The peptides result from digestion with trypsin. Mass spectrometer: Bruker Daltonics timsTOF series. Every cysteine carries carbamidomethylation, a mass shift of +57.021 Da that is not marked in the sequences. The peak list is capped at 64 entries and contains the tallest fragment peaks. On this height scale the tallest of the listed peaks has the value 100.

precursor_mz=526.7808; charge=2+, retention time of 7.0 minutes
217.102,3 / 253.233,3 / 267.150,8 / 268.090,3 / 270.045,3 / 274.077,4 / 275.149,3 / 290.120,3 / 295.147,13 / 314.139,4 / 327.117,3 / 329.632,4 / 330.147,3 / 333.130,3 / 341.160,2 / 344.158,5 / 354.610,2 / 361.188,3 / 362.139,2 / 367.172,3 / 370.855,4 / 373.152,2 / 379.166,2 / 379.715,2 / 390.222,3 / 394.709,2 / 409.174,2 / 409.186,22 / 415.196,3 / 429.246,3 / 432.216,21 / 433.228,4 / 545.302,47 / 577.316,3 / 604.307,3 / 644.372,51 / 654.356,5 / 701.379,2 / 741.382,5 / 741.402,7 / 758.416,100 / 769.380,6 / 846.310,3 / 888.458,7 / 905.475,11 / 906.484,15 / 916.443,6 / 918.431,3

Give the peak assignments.
361.188 -> y3 +GER, 432.216 -> y4 +A, 545.302 -> y5 +L, 644.372 -> y6 +V, 758.416 -> y7 +N, 379.715 -> y7²⁺, 905.475 -> y8 +F, 295.147 -> b2 +FF, 409.186 -> b3 +N, 344.158 -> y3-NH3, 415.196 -> y4-NH3, 741.382 -> y7-NH3, 888.458 -> y8-NH3, 604.307 -> b5-NH3, 267.150 -> a2

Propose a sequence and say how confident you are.
  FFNVLAGER (confident, 99%)

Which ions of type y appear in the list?
y3, y4, y5, y6, y7 and y8.